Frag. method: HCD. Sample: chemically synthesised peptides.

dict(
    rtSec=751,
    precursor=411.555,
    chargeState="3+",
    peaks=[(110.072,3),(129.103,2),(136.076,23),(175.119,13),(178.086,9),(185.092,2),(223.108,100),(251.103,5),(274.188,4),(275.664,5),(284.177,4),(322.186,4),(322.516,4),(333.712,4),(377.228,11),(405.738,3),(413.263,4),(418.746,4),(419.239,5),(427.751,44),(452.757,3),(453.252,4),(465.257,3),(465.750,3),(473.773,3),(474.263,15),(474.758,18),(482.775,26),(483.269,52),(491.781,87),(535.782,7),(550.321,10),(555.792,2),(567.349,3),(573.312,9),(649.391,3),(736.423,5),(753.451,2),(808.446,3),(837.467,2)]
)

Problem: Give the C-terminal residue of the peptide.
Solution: That is arginine (R).

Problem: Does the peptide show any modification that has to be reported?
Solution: Modifications to report: none.

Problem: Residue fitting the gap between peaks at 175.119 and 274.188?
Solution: Difference 99.069, in line with valine (V) (residue mass 99.068).

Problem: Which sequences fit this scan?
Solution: SYQTSVHRVR
Chance of being right: 0.99

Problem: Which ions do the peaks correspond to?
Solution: 175.12 y1 +R, 274.19 y2 +V, 567.35 y4 +HR, 284.18 y4^2, 333.71 y5^2 +V, 753.45 y6 +S, 377.23 y6^2, 427.75 y7^2 +T, 491.78 y8^2 +Q, 573.31 y9^2 +Y, 251.10 b2 +SY, 413.26 y3-NH3, 550.32 y4-NH3, 275.66 y4-NH3^2, 649.39 y5-NH3, 736.42 y6-NH3, 837.47 y7-NH3, 418.75 y7-H2O^2, 419.24 y7-NH3^2, 482.78 y8-H2O^2, 483.27 y8-NH3^2, 223.11 a2, 110.07 immonium H, 136.08 immonium Y

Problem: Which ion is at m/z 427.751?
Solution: m/z 427.751, ion y7^2, the last 7 residues (TSVHRVR), charge 2+.

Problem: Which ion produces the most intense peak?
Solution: The ion a2 accounts for m/z 223.108: the first 2 residues (SY), charge 1+, minus CO.

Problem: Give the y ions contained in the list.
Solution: y1, y2, y4, y5, y6, y7, y8 and y9.

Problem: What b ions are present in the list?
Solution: b2.